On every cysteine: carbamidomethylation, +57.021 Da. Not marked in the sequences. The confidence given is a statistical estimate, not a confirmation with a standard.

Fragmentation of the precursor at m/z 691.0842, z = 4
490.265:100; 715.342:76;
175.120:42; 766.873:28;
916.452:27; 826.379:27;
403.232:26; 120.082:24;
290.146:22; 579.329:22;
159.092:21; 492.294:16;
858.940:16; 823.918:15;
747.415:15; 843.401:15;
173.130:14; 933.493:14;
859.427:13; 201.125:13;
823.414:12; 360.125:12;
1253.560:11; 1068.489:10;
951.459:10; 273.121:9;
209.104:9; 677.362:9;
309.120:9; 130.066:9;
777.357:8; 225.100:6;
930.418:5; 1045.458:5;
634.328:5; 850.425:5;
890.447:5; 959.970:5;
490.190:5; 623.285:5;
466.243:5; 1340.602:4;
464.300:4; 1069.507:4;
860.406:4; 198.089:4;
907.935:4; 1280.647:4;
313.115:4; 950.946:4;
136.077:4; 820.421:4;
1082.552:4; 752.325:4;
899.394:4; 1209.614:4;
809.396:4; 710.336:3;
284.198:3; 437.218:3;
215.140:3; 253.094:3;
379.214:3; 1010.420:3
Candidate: IGIAHSPAWFEAHDLADSQD[-18.0106]GASIDR (80%) or something unlisted (20%)
Measured neutral mass: 2760.308 Da
Interpreted peaks:
490.265:100 y4+; 715.342:76 y7+;
175.120:42 y1+; 766.873:28 b14++;
916.452:27 b17++; 826.379:27 y8-NH3+;
403.232:26 y3+; 120.082:24 Imm-F;
290.146:22 y2+; 579.329:22 b6+;
159.092:21 Imm-W; 492.294:16 b5+;
858.940:16 b16++; 823.918:15 b15++ 13C;
747.415:15 b8+; 843.401:15 y8+;
173.130:14 int SI-CO; 933.493:14 b9+;
859.427:13 ?; 201.125:13 int SI;
823.414:12 b15++; 360.125:12 ?;
1253.560:11 ?; 1068.489:10 ?;
951.459:10 ?; 273.121:9 y2-NH3+;
209.104:9 int AH; 677.362:9 ?;
309.120:9 ?; 130.066:9 ?;
777.357:8 ?; 225.100:6 int HS;
930.418:5 ?; 1045.458:5 y10+;
634.328:5 ?; 850.425:5 ?;
890.447:5 ?; 959.970:5 b18++;
490.190:5 ?; 623.285:5 ?;
466.243:5 ?; 1340.602:4 ?;
464.300:4 a5+; 1069.507:4 ?;
860.406:4 ?; 198.089:4 ?;
907.935:4 ?; 1280.647:4 b12+;
313.115:4 int SQD[-18.0106]; 950.946:4 b18-H2O++;
136.077:4 ?; 820.421:4 ?;
1082.552:4 ?; 752.325:4 ?;
899.394:4 ?; 1209.614:4 b11+;
809.396:4 ?; 710.336:3 ?;
284.198:3 b3+; 437.218:3 int AHDL;
215.140:3 ?; 253.094:3 int HD;
379.214:3 int GIAH; 1010.420:3 ?

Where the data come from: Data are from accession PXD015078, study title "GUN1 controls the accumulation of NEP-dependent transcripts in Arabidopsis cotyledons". The biological source of the sample is Arabidopsis thaliana. Recorded for this sample: strain: Col-0; genotype: wild type; material: seedlings (cotyledons); treatment: lincomycin; time: 6 days after sowing; extract: soluble protein fraction. For digestion, trypsin was used. Instrument: Q Exactive.